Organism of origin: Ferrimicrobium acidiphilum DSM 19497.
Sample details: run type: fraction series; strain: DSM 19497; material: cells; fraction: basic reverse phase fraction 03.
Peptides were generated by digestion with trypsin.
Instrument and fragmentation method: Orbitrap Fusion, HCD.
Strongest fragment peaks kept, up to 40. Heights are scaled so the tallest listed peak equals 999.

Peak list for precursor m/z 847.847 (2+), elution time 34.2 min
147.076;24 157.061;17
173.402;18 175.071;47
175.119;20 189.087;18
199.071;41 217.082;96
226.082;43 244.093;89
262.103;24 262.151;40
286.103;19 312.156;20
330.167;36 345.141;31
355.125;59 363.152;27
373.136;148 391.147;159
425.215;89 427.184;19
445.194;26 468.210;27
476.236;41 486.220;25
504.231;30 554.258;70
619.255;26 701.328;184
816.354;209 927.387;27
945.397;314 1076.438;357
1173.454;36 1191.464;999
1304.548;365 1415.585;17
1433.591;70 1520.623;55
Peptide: SSSEIDMEDFEYSR, 99%
PTMs: none
Elemental formula: C70H103N17O30S
Share of listed intensity explained: 95%
Protein: ATP-dependent zinc metalloprotease FtsH (ftsH1, A0A0D8FZ00)
Residues: 420-433
Species: Ferrimicrobium acidiphilum
Peak labels:
m/z 147.076: a_2
m/z 157.061: b_2-H2O
m/z 175.071: b_2
m/z 175.119: y_1
m/z 189.087: int SE-CO
m/z 199.071: int SE-H2O
m/z 217.082: int SE
m/z 244.093: b_3-H2O
m/z 262.103: b_3
m/z 262.151: y_2
m/z 312.156: int SEI-H2O
m/z 330.167: int SEI
m/z 363.152: a_4
m/z 373.136: b_4-H2O
m/z 391.147: b_4
m/z 425.215: y_3
m/z 445.194: int SEID
m/z 476.236: a_5
m/z 486.220: b_5-H2O
m/z 504.231: b_5
m/z 554.258: y_4
m/z 619.255: b_6
m/z 701.328: y_5
m/z 816.354: y_6
m/z 927.387: y_7-H2O
m/z 945.397: y_7
m/z 1076.438: y_8
m/z 1173.454: y_9-H2O
m/z 1191.464: y_9
m/z 1304.548: y_10
m/z 1415.585: y_11-H2O
m/z 1433.591: y_11
m/z 1520.623: y_12